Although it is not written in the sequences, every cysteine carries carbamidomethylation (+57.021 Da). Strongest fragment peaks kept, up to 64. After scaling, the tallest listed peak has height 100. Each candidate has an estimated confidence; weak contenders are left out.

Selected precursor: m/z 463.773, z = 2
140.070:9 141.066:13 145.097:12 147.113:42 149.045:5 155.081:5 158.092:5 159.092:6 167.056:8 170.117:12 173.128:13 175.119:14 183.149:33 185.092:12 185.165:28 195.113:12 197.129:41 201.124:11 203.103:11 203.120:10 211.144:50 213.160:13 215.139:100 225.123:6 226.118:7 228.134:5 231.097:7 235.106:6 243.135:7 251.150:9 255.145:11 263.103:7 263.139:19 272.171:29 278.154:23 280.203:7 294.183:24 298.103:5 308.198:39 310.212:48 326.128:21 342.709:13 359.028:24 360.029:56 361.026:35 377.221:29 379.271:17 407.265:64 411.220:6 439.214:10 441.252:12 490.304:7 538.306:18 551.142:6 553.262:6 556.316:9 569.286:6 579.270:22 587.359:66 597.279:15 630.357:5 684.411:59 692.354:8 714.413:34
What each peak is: 147.113 is y1, 215.139 is a2, 225.123 is b2-H2O, 243.135 is b2, 278.154 is y2, 294.183 is y5^2, 308.198 is internal LPP, 310.212 is internal PIV, 342.709 is y6^2, 377.221 is y3, 407.265 is internal PPIV, 441.252 is internal PIVM, 490.304 is y4, 538.306 is internal PPIVM, 587.359 is y5, 684.411 is y6
Sequences that fit:
  ELPPIVMK (very strong)
Calculated monoisotopic mass: 925.5307 Da
Explained intensity: 44%
Bond coverage: 6 of 7
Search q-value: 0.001
From protein: 1,3-beta-glucanosyltransferase (MMYC01_206132, A0A175W1J3)
Precursor neutral mass: 925.531 Da
Stretches of unproven order: E1-L2

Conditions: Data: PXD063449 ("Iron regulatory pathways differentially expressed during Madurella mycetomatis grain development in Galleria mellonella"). This one is from Madurella mycetomatis. Protein cleavage by trypsin. Spectra were recorded on Q Exactive using HCD fragmentation.